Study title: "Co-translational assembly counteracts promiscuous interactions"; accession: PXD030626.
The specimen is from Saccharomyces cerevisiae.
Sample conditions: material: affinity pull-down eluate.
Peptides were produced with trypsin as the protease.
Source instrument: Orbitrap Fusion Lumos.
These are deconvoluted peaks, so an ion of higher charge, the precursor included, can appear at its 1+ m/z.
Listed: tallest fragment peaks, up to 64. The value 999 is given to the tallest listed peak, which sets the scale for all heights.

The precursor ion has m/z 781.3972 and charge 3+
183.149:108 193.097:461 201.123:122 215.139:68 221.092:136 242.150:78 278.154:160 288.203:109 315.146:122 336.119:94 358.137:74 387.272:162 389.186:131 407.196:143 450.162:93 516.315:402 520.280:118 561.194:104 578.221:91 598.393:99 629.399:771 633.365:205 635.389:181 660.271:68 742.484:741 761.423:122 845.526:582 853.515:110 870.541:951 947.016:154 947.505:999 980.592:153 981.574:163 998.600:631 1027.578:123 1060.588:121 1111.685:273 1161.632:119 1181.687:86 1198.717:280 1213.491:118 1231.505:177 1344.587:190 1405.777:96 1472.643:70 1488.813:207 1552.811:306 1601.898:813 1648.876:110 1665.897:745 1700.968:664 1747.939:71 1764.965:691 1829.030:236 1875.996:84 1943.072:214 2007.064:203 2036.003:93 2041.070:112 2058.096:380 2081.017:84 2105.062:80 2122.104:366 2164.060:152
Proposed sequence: unassigned